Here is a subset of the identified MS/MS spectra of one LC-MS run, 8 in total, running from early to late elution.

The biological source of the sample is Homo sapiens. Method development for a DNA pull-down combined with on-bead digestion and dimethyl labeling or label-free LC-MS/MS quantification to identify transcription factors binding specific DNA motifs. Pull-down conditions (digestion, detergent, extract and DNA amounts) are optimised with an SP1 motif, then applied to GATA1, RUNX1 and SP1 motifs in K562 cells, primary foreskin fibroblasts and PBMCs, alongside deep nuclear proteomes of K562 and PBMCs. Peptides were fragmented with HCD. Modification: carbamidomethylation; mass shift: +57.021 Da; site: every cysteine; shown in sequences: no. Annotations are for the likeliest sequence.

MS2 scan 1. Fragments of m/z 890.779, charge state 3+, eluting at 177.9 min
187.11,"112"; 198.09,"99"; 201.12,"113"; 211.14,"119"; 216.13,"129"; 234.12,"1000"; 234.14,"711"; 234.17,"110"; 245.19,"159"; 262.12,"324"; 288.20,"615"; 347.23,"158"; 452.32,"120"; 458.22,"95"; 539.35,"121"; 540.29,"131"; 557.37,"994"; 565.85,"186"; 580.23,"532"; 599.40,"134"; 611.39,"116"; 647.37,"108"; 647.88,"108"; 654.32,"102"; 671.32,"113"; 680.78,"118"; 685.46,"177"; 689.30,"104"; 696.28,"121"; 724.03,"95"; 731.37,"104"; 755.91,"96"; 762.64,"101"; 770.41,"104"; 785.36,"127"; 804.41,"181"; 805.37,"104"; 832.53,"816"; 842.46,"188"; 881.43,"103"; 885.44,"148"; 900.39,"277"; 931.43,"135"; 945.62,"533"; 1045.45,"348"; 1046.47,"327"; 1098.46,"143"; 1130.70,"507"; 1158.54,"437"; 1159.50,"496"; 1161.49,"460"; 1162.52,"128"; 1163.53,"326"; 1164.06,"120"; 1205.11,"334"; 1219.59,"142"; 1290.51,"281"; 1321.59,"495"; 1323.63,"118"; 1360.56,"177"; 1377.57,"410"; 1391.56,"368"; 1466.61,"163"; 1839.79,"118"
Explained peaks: int(IS) (201.12), int(PI) (211.14), y2-18 (216.13), a2 (234.12), y2 (234.14), b2 (262.12), y3 (347.23), int(KPII) (452.32), y5-18 (539.35), y5 (557.37), y10^2+ (565.85), y11^2+ (647.37), y11^2+ iso1 (647.88), b12-17^2+ (680.78), y6 (685.46), y14-17^2+ (804.41), y7 (832.53), b8 (931.43), y8 (945.62), b9 (1046.47), y10 (1130.70), b10 (1161.49), y21^2+ (1205.11), b12-17 (1360.56), b12 (1377.57)
Top hit: NFPMRDGIDDESYGQIFKPIISK - 0.99
Further peaks fit a co-eluting peptide: GTGELYLDCVMHDLR (2+), giving y2 (288.20), b5 (458.22), y4 (540.29), y5 (671.32), y8 (1045.45), y9 (1158.54), y10 (1321.59)

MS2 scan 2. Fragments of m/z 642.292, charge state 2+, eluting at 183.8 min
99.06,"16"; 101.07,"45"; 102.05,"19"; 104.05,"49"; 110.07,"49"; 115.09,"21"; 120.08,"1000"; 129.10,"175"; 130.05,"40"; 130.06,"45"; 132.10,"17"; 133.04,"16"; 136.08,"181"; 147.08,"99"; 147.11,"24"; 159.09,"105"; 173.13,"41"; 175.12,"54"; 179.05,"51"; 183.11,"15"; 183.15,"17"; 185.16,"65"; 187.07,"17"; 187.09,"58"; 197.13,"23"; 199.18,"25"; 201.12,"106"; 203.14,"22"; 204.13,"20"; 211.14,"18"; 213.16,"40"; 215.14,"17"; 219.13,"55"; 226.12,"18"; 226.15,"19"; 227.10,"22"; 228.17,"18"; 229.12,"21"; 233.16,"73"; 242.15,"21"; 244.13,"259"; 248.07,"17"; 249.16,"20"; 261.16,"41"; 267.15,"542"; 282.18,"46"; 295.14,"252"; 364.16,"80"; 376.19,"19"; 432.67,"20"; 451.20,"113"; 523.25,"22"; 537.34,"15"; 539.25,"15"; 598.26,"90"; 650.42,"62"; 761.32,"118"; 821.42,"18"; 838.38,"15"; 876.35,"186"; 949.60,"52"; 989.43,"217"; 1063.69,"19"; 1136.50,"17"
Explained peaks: F immonium (120.08), y1-18 (129.10), C(cam) immonium (133.04), Y immonium (136.08), y1 (147.11), int(LD-28) (201.12), y2 (204.13), int(LD) (229.12), int(FL-28) (233.16), int(SC) (248.07), int(FL) (261.16), a2 (267.15), b2 (295.14), y3 (364.16), int(FLD) (376.19), y4 (451.20), b4 (523.25), y5 (598.26), y6 (761.32), y7 (876.35), y8 (989.43), y9 (1136.50)
Top hit: FFLDYFSCGK - 0.99

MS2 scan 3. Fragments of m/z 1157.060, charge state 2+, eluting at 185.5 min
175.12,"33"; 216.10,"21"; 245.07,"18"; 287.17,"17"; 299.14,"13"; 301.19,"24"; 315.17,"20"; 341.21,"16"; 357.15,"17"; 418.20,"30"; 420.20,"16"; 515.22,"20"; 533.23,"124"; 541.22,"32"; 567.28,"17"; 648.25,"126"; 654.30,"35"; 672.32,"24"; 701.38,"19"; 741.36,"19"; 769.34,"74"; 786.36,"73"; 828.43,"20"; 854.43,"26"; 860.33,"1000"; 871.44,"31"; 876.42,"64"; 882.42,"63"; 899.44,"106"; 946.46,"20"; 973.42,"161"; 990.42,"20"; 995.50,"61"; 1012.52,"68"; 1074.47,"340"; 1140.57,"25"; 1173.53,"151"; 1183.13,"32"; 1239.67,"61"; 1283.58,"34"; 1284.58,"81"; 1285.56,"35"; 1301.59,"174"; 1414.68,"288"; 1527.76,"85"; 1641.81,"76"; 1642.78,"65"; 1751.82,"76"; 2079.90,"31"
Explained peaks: y1 (175.12), b3 (216.10), int(ED) (245.07), a4 (287.17), b4 (315.17), int(LNI) (341.21), y3 (418.20), y4-18 (515.22), y4 (533.23), b6-18 (541.22), y5 (648.25), b7-18 (654.30), b7 (672.32), b8-17 (769.34), b8 (786.36), y7 (860.33), a9 (871.44), b9-17 (882.42), b9 (899.44), y8 (973.42), b10-17 (995.50), b10 (1012.52), y9 (1074.47), y10 (1173.53), b12 (1239.67), y11-18 (1283.58), y11-17 (1284.58), y11 (1301.59), y12 (1414.68), y13 (1527.76), y14 (1641.81)
Top hit: ASGVEDLNIIQVTIPDDDNER - 0.99

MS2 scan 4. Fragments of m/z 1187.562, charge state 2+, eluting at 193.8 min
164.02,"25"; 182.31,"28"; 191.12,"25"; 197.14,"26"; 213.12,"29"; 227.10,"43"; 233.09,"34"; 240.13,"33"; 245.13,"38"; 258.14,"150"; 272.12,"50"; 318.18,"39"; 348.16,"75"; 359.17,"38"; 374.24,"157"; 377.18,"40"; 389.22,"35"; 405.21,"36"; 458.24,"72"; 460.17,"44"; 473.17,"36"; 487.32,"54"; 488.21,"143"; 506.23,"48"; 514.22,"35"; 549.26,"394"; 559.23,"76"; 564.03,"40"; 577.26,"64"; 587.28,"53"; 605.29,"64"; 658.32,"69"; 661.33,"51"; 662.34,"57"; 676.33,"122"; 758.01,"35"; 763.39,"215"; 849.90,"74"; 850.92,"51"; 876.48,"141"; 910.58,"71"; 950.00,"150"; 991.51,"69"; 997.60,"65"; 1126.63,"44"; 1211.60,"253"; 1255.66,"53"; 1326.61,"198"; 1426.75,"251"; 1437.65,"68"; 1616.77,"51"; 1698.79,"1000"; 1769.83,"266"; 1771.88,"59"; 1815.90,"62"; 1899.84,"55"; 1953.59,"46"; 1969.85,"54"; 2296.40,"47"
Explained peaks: b3-18 (240.13), int(PF) (245.13), b3 (258.14), int(AEA) (272.12), int(AVF) (318.18), int(FAE) (348.16), int(AVFA) (389.22), b4 (405.21), b5-18 (458.24), int(PFQD) (488.21), y5 (549.26), b6-18 (587.28), b6 (605.29), b7-18 (658.32), b7 (676.33), y7 (763.39), y15^2+ (849.90), y8 (876.48), y9 (991.51), y11 (1211.60), y12 (1326.61), y13-17 (1437.65), y15 (1698.79), y16 (1769.83)
Top hit: SAVFAEAPFQDGYDLTIGTSER - 0.99

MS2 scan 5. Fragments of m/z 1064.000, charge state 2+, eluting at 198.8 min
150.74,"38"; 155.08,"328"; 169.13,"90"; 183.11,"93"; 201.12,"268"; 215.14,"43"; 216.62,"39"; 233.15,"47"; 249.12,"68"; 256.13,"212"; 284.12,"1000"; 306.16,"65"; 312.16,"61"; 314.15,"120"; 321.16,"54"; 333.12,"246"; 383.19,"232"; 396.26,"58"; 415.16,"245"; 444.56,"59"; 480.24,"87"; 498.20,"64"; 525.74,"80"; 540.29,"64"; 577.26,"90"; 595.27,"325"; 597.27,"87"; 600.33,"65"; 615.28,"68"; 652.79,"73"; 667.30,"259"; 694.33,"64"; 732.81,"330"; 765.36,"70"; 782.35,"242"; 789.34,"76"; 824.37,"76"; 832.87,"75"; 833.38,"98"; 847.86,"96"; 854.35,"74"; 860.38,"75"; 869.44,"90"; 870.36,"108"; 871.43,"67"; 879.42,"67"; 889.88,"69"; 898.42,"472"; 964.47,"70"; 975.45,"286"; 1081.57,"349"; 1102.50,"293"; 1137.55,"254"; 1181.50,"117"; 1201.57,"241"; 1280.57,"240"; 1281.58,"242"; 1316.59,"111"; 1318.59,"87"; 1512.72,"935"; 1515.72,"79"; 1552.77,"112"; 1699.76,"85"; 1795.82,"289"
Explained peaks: b2-18 (183.11), b2 (201.12), y2-18 (215.14), y2 (233.15), int(PGE) (284.12), int(PVD) (312.16), b3-18 (314.15), int(GEPV) (383.19), int(MPGE) (415.16), int(PGEPV) (480.24), int(PGEPVD) (595.27), b6-18 (597.27), y5 (600.33), b6 (615.28), b7-18 (694.33), b16^2+ (832.87), b16^2+ iso1 (833.38), y8 (871.43), y17^2+ (898.42), y10 (1102.50), y11 (1201.57), y12 (1316.59), y14 (1512.72), y17 (1795.82)
Top hit: VTMPGEPVDVACGVDHMVTL - 0.99

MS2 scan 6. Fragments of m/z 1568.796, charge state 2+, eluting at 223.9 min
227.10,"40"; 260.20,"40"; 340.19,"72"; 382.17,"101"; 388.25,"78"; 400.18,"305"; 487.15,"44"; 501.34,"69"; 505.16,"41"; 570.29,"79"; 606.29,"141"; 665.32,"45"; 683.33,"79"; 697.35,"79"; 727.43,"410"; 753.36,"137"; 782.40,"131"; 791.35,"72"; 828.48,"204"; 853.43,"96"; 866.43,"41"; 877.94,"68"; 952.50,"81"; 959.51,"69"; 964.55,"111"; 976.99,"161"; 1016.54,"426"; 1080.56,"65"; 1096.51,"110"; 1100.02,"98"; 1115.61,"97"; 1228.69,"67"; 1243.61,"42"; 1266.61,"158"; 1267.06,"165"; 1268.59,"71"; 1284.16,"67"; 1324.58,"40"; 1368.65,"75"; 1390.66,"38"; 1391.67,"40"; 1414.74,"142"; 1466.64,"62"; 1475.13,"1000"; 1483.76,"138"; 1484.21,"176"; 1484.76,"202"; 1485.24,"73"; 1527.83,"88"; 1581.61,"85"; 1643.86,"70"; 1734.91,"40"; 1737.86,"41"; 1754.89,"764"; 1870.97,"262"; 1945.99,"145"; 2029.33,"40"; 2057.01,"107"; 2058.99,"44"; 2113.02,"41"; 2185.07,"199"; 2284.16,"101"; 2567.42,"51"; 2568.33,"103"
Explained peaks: int(PEI) (340.19), y3 (388.25), int(PSSQ) (400.18), y4 (501.34), b6 (570.29), y6 (727.43), y7 (828.48), b9 (853.43), b10 (952.50), y8 (959.51), y9 (1016.54), b12 (1080.56), y10 (1115.61), y11 (1228.69), b14 (1266.61), y25^2+ (1284.16), y13 (1414.74), y29^2+ (1483.76), y14 (1527.83), y17 (1870.97), y19 (2057.01), y21 (2185.07), y22 (2284.16)
Top hit: AVPSSQPSVVGAGEPMDLGELVGMTPEIIQK - 0.98

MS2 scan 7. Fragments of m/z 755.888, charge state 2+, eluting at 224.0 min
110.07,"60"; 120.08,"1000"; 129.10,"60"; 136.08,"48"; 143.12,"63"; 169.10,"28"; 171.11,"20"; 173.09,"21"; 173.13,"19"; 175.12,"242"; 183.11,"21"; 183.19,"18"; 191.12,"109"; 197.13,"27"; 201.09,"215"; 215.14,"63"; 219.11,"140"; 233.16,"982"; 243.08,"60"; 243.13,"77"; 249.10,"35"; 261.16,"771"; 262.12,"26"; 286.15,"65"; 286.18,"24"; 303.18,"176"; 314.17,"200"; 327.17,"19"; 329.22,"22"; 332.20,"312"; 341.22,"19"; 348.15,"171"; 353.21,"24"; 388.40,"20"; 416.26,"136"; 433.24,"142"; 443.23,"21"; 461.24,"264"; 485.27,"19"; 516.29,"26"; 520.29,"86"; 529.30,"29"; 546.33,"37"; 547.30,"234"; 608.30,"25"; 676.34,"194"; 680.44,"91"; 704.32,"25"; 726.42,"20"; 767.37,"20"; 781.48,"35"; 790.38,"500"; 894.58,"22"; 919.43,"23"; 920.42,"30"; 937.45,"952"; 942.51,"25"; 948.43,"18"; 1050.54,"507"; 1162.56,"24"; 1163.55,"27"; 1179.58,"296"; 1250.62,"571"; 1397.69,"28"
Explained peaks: F immonium (120.08), int(AE-28) (173.09), y1 (175.12), int(FA-28) (191.12), int(AE) (201.09), int(EL-28) (215.14), int(FA) (219.11), a2 (233.16), int(EL) (243.13), b2 (261.16), int(FN) (262.12), y2-17 (286.15), y2 (303.18), int(AEL) (314.17), b3 (332.20), int(FAE) (348.15), y3 (416.26), a4 (433.24), b4-18 (443.23), b4 (461.24), y4 (547.30), y5 (676.34), y6 (790.38), y7-18 (919.43), y7-17 (920.42), y7 (937.45), y8 (1050.54), y9-17 (1162.56), y9 (1179.58), y10 (1250.62), y11 (1397.69)
Top hit: LFAELFNEMLQR - 0.99

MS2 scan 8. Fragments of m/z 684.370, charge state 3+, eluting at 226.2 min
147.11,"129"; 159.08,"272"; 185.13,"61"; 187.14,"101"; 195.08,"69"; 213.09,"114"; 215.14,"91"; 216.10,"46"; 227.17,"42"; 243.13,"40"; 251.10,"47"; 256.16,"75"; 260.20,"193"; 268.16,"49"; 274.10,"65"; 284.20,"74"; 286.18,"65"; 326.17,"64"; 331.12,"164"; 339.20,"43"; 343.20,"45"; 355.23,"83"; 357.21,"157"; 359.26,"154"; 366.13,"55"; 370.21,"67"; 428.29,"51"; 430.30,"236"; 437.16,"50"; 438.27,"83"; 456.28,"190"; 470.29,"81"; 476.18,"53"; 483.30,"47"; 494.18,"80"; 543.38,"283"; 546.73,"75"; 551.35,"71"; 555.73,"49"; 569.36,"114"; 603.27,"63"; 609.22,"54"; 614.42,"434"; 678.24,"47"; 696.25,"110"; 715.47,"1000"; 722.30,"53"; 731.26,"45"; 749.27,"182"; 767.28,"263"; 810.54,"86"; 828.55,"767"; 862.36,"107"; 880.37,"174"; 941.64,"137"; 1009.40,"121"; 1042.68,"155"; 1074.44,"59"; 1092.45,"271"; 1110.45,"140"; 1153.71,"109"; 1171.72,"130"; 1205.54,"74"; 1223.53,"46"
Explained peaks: y1 (147.11), b2 (159.08), int(AI) (185.13), int(TL-28) (187.14), int(TL) (215.14), b3 (216.10), int(LL) (227.17), int(IE) (243.13), int(YS) (251.10), int(AIA) (256.16), y2 (260.20), int(LTA-18) (268.16), int(SDA) (274.10), int(IAV) (284.20), int(LTA) (286.18), b4 (331.12), int(AIAV) (355.23), int(TAIA) (357.21), y3 (359.26), int(DYS) (366.13), y4 (430.30), int(YSDA) (437.16), b5-18 (476.18), b5 (494.18), y5 (543.38), y6 (614.42), b7-18 (678.24), b7 (696.25), y7 (715.47), b8-18 (749.27), b8 (767.28), y8-18 (810.54), y8 (828.55), b9-18 (862.36), b9 (880.37), y9 (941.64), b10 (1009.40), y10 (1042.68), b11-18 (1092.45), b11 (1110.45), y11-18 (1153.71), y11 (1171.72), b12-18 (1205.54), b12 (1223.53)
Top hit: SAGDYSDAIETLLTAIAVIK - 0.99